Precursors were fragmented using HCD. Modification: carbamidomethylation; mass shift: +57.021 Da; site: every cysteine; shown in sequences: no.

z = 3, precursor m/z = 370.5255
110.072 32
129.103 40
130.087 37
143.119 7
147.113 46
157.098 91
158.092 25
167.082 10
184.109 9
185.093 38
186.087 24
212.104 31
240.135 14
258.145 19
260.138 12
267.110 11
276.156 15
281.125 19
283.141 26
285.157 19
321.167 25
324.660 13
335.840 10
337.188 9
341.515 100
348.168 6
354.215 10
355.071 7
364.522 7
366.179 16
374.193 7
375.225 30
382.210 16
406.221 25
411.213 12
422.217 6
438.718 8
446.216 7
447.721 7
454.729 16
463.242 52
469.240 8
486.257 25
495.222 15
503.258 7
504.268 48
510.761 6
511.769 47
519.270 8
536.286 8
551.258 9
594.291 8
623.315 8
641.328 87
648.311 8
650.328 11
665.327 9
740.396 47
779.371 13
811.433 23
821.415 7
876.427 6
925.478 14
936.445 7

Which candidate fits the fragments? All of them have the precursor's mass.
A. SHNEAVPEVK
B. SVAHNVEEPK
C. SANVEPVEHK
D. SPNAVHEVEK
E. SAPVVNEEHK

Answer: D (SPNAVHEVEK).

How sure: 99%
Ions assigned: 147.113 -> y1, 276.156 -> y2, 375.225 -> y3, 504.268 -> y4, 641.328 -> y5, 321.167 -> y5²⁺, 740.396 -> y6, 811.433 -> y7, 406.221 -> y7²⁺, 925.478 -> y8, 463.242 -> y8²⁺, 511.769 -> y9²⁺, 341.515 -> y9³⁺, 185.093 -> b2, 469.240 -> b5, 129.103 -> y1-H2O, 130.087 -> y1-NH3, 258.145 -> y2-H2O, 486.257 -> y4-H2O, 623.315 -> y5-H2O, 454.729 -> y8-NH3²⁺, 503.258 -> y9-NH3²⁺, 167.082 -> b2-H2O, 281.125 -> b3-H2O, 157.098 -> a2, 364.522 -> precursor-H2O³⁺, 158.092 -> int NA-CO, 184.109 -> int PN-CO, 186.087 -> int NA, 212.104 -> int PN, 267.110 -> int HE, 283.141 -> int PNA, 285.157 -> int NAV, 348.168 -> int VHE-H2O, 366.179 -> int VHE, 382.210 -> int PNAV, 422.217 -> int NAVH, 495.222 -> int HEVE, 519.270 -> int PNAVH, 648.311 -> int PNAVHE, 110.072 -> imm(H)